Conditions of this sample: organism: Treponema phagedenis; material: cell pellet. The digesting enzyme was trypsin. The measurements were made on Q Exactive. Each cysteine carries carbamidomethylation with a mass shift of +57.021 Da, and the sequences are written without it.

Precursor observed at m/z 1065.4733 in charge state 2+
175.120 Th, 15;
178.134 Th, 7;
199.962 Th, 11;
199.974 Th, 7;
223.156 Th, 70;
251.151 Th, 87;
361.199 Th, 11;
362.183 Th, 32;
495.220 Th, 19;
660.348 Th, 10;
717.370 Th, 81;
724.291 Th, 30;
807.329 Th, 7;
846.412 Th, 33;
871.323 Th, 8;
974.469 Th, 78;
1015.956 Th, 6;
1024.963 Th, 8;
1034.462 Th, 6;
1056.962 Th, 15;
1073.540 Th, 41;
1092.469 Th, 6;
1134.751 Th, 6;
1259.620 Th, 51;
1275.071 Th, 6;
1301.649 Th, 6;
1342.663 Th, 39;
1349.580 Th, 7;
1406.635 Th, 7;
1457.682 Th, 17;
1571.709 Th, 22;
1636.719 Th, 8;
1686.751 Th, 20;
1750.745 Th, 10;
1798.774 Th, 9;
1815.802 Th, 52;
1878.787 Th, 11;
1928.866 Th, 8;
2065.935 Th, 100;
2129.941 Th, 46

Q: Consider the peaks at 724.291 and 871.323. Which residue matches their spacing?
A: Delta = 147.032; match: methionine (M) with oxidation (residue mass 147.035).

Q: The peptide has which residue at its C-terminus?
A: It is arginine (R).

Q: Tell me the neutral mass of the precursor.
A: By the relation M = (m/z − 1.00728) × 2, M is 2128.932 Da.

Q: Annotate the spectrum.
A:
251.151 b2
717.370 y6
974.469 y8
223.156 a2
1815.802 y15-CH4SO
1259.620 y10
2129.941 parent
1073.540 y9
1342.663 y11-CH4SO
846.412 y7
362.183 b3-H2O
724.291 b6
1686.751 y14-CH4SO
495.220 b4
1457.682 y12-CH4SO
175.120 y1
1056.962 parent-NH3^2
361.199 y2
1750.745 y14
660.348 y5
871.323 b7
1349.580 b11-CH4SO
807.329 b7-CH4SO

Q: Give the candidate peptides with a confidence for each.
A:
  HLEDNDM[Oxidation]WVQEGPTTWR (0.99)

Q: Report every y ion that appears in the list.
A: y1, y2, y5, y6, y7, y8, y9, y10 and y14.

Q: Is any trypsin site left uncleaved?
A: None were missed.

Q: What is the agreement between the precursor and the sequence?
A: That is an error of +2.2 ppm, since the calculated m/z is 1065.4709.